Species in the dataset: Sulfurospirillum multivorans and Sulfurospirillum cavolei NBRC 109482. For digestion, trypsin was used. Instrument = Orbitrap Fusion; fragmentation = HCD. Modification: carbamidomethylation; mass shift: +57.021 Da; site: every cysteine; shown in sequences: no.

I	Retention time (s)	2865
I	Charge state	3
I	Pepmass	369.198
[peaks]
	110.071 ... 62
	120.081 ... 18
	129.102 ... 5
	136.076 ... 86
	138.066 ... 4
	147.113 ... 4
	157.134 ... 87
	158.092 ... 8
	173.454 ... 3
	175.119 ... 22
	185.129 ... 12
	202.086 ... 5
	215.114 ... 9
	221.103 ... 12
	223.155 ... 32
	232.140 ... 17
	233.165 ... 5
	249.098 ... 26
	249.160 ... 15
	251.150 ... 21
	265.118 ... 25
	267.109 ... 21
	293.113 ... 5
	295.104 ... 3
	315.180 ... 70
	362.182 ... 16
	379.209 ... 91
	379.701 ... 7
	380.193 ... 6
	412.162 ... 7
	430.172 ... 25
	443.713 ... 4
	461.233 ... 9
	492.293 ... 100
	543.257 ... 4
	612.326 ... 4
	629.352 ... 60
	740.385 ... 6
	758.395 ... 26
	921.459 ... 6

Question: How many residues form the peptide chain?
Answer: Peptide length = 9 residues.

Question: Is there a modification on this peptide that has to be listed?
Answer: No modifications to list.

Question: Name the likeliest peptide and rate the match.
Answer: ALYEHIFGR
Match confidence: 0.99
Other possibilities: none found

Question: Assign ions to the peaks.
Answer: 110.071 is immonium H, 120.081 is immonium F, 136.076 is immonium Y, 157.134 is a2+, 158.092 is y1-NH3+, 175.119 is y1+, 185.129 is b2+, 215.114 is y2-NH3+, 223.155 is internal HI-CO, 232.140 is y2+, 249.098 is internal EH-H2O, 251.150 is internal HI, 265.118 is internal YE-CO, 267.109 is internal EH, 293.113 is internal YE, 315.180 is y5++, 362.182 is y3-NH3+, 379.209 is y3+, 379.701 is y6++, 380.193 is internal EHI, 412.162 is internal YEH-H2O, 430.172 is internal YEH, 461.233 is y7++, 492.293 is y4+, 543.257 is internal LYEH, 612.326 is y5-NH3+, 629.352 is y5+, 740.385 is y6-H2O+, 758.395 is y6+, 921.459 is y7+

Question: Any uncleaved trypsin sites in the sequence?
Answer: No site was missed.